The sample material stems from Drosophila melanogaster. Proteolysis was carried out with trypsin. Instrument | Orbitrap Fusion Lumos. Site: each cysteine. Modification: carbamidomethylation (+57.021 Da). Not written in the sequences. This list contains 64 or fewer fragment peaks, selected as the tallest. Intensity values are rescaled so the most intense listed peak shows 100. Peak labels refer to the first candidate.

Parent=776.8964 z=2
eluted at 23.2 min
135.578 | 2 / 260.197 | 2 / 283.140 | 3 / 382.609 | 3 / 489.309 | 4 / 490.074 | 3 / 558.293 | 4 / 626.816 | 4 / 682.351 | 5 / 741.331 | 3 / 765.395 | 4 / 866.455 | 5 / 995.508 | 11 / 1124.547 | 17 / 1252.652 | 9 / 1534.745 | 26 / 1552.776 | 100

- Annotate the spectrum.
  260.197 → y2 +IK
489.309 → y4 +TQ
866.455 → y7 +TFE
995.508 → y8 +E
1124.547 → y9 +E
1252.652 → y10 +K
626.816 → y10 2+
558.293 → b5
682.351 → y11-NH3 2+
283.140 → b3-H2O

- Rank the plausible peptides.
  - ATQKEETFETQIK	0.99